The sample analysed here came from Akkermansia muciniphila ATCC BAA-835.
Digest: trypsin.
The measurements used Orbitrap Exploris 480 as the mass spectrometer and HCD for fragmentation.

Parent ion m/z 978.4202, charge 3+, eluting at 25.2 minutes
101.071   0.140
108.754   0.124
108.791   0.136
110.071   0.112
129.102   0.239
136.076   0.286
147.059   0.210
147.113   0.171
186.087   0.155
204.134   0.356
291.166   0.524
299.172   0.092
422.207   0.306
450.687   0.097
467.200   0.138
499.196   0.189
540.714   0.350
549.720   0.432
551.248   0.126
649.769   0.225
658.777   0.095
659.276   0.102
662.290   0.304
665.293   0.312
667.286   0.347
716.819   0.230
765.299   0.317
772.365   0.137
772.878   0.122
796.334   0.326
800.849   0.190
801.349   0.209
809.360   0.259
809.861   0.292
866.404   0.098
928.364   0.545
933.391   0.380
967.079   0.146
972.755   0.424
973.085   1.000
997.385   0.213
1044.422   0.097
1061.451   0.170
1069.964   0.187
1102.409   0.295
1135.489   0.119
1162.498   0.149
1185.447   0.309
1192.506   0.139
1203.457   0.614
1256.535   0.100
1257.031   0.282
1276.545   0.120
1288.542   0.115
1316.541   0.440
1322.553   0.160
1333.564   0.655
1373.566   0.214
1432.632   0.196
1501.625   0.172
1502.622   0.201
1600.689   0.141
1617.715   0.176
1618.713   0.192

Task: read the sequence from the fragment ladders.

The 3+ precursor at m/z 978.4202 corresponds to a neutral mass of 2932.239 Da.

y series, reading in from the C-terminus, initial value water plus a proton (19.018):
y1 147.113: +128.095 = K
y2 204.134: +57.021 = G
y3 291.166: +87.032 = S
y4 422.207: +131.041 = M
y5 551.248: +129.041 = E
y6 665.293: +114.045 = N
y7 796.334: +131.041 = M
y8 933.391: +137.057 = H
y9 1061.451: +128.060 = Q
y10 1162.498: +101.047 = T
y11 1276.545: +114.047 = N
y12 1333.564: +57.019 = G
y13 1432.632: +99.068 = V
y15 1617.715: +185.083 = possibly A + N, or G + Q
Subtract the last y ion from the whole peptide (MH+): 1315.53 = a stretch of undetermined residues

b ions in order from the N-terminus, measured from a proton (1.007):
b 662.290: +661.283 = a stretch of undetermined residues
b 765.299: +103.009 = C
b 928.364: +163.065 = Y
b 1102.409: +174.045 = possibly A + C, or S + S
b 1203.457: +101.048 = T
b 1316.541: +113.084 = L/I
b 1373.566: +57.025 = G
b 1501.625: +128.059 = Q
b 1600.689: +99.064 = V

These steps get as far as (661.283 Da)CY(174.045 Da)TLGQVGNTQHMNEMSGK, leaving the gaps open. Each L may be isoleucine.

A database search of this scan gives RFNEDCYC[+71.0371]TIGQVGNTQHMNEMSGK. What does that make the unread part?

661.283 Da is RFNED, whose residues add up to 661.282.
174.045 Da is C[+71.0371], whose residues add up to 174.046.
Whole peptide: calculated 2932.236 Da, measured 2932.239.

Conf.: very likely
Ion assignments:
* 101.071 = imm(Q)
* 110.071 = imm(H)
* 129.102 = y1-H2O+
* 136.076 = imm(Y)
* 147.113 = y1+
* 186.087 = int. GQ
* 204.134 = y2+
* 291.166 = y3+
* 299.172 = int. IGQ
* 422.207 = y4+
* 467.200 = y8++
* 551.248 = y5+
* 649.769 = b10-H2O++
* 658.777 = b10++
* 659.276 = b10++ isotope
* 662.290 = b5+
* 665.293 = y6+
* 667.286 = y12++
* 716.819 = y13++
* 765.299 = b6+
* 796.334 = y7+
* 800.849 = b13++
* 801.349 = b13++ isotope
* 809.360 = y15++
* 809.861 = y15++ isotope
* 928.364 = b7+
* 933.391 = y8+
* 1044.422 = y9-NH3+
* 1061.451 = y9+
* 1102.409 = b8+
* 1162.498 = y10+
* 1185.447 = b9-H2O+
* 1203.457 = b9+
* 1256.535 = b21++
* 1257.031 = b21++ isotope
* 1276.545 = y11+
* 1288.542 = a10+
* 1316.541 = b10+
* 1333.564 = y12+
* 1373.566 = b11+
* 1432.632 = y13+
* 1501.625 = b12+
* 1502.622 = b12+ isotope
* 1600.689 = b13+
* 1617.715 = y15+
* 1618.713 = y15+ isotope